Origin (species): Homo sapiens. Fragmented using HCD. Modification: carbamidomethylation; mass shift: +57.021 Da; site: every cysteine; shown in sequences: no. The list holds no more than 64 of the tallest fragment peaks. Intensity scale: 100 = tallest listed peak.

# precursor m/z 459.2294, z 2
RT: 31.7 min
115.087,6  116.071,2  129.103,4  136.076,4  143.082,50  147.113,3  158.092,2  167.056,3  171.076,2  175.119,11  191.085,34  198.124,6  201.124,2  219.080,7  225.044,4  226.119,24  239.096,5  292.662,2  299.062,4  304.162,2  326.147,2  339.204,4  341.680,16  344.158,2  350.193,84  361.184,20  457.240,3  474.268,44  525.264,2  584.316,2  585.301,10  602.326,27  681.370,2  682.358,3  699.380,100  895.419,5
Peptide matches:
1. SMPQLGER - 99%
Mods: none
Molecular formula: C37H64N12O13S
Calculated mass: 916.4437 Da
Error: +0.6 ppm
Bonds covered: 6 of 7
Protein's organism: Homo sapiens
Measured neutral mass: 916.444 Da
Order taken from the database: S1-M2
Peak annotations:
175.119,y1
304.162,y2
361.184,y3
474.268,y4
602.326,y5
699.380,y6
350.193,y6++
219.080,b2
158.092,y1-NH3
344.158,y3-NH3
457.240,y4-NH3
584.316,y5-H2O
585.301,y5-NH3
292.662,y5-H2O++
681.370,y6-H2O
682.358,y6-NH3
341.680,y6-NH3++
191.085,a2
198.124,int PQ-CO
226.119,int PQ
339.204,int PQL
525.264,int PQLGE